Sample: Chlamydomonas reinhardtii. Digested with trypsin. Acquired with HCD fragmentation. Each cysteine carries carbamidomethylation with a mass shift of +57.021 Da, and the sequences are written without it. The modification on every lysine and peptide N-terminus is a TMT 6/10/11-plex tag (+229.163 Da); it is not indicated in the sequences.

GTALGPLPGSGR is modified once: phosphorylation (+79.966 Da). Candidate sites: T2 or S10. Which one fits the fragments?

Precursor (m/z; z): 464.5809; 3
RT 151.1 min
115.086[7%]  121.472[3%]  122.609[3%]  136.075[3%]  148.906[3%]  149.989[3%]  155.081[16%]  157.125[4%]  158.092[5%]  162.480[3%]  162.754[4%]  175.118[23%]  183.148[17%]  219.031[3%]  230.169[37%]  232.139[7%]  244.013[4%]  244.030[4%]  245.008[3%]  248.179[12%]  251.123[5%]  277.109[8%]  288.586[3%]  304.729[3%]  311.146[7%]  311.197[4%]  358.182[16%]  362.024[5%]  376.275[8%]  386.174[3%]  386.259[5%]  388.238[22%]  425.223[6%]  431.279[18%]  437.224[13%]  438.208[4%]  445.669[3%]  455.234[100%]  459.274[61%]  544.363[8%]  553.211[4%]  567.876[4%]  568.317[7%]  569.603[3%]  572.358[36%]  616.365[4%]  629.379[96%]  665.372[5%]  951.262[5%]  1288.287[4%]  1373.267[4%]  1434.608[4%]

Agreement with b3 at 459.274, b4 at 572.358 and b5 at 629.379 is found for S10 but not for T2. The location is S10: GTALGPLPGS(+79.97)GR.

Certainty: very strong
Peaks accounted for: 155.081 = int. GP; 158.092 = y1-NH3; 175.118 = y1; 230.169 = whole tag; 232.139 = y2; 277.109 = y5^2; 358.182 = y4-H3PO4; 388.238 = b2; 431.279 = a3; 455.234 = y5-H3PO4; 459.274 = b3; 544.363 = a4; 553.211 = y5; 568.317 = y6-H3PO4; 572.358 = b4; 629.379 = b5; 665.372 = y7-H3PO4